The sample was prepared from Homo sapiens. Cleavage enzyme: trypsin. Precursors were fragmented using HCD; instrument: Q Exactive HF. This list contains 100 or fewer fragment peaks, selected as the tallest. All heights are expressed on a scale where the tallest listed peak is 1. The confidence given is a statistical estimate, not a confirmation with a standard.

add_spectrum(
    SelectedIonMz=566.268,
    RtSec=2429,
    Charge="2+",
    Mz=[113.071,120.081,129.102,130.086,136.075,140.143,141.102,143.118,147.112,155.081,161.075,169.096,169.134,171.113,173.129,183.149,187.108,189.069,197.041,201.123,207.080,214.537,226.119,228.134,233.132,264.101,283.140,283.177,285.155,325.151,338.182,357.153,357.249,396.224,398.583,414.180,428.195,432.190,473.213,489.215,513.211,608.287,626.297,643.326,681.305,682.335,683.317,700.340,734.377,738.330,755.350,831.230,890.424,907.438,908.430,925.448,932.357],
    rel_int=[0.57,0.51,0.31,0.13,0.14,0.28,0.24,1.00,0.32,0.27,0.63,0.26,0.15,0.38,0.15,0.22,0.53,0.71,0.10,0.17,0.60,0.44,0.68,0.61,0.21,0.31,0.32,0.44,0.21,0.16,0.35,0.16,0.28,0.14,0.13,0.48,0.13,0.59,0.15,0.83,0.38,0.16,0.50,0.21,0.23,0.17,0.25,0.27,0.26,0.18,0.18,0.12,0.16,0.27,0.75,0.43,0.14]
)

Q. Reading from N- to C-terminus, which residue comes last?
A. Glycine, symbol G.

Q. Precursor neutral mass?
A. Multiplying (m/z − 1.00728) by 2 gives a neutral mass of 1130.521 Da.

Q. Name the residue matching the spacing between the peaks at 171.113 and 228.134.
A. Spacing 57.021 -> glycine (G), residue mass 57.021.

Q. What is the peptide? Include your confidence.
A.
  GIGMGNIGPAGMG [confident]

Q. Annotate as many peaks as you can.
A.
* 143.118 = a2
* 171.113 = b2
* 189.069 = y2-H2O
* 207.080 = y2
* 226.119 = int. GPA
* 228.134 = b3
* 264.101 = y3
* 283.140 = int. GPAG
* 285.155 = int. GNI
* 432.190 = y5
* 489.215 = y6
* 513.211 = b6-NH3
* 626.297 = b7-NH3
* 643.326 = b7
* 682.335 = b8-H2O
* 683.317 = b8-NH3
* 700.340 = b8
* 907.438 = b11-H2O
* 908.430 = b11-NH3
* 925.448 = b11

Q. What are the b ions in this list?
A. b2, b3, b7, b8 and b11.

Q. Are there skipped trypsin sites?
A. It has none.

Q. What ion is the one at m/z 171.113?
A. The signal at m/z 171.113 corresponds to b2, namely the first 2 residues (GI), charge 1+.

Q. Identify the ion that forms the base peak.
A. At m/z 143.118: a2, corresponding to the first 2 residues (GI), charge 1+, minus CO.